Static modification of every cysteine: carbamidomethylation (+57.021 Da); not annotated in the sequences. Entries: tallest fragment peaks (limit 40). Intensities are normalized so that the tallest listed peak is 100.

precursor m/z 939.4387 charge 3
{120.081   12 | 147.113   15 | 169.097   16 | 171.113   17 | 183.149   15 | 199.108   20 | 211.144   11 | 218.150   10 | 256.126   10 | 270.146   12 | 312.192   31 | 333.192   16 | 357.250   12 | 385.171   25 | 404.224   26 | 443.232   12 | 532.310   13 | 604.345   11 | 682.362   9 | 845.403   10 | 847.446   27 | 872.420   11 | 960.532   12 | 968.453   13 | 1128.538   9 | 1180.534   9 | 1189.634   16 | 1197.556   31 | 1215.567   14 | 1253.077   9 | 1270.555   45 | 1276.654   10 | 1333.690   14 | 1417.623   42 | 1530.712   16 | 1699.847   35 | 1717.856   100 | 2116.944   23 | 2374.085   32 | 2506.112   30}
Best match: TPIMGSIGDQQSALFGNMCFEKGEAK
Probability correct: 0.99
Formula: C120H190N32O40S3; Calculated mass: 2815.2979 Da; Precursor mass error: -1.3 ppm; Share of listed intensity explained: 51%; Bonds covered: 14 of 25; Protein match: Glycerol kinase, glycosomal (GK, Q9NJP9); Location: 246-271; Taxon: Trypanosoma brucei
Peaks accounted for: 1270.555 y11; 1417.623 y12; 2374.085 y22; 312.192 b3; 1197.556 b12-18; 2116.944 y19; 199.108 b2; 171.113 a2; 1530.712 y13; 183.149 int. PI-28; 147.113 y1; 1215.567 b12; 532.310 y5; 968.453 y8; 443.232 b4; 120.081 imm(F); 211.144 int. PI; 872.420 b9; 218.150 y2; 1128.538 b11; 682.362 b7-18; 1253.077 y23(2+)

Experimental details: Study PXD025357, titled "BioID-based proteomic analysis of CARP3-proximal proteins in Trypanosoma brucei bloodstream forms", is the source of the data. Source organism: Trypanosoma brucei. Recorded for this sample: material: cells; time: bloodstream form. Digestion: trypsin. Measured on Q Exactive. Multiply charged fragments may be listed at their singly charged m/z, since the data were charge-deconvoluted.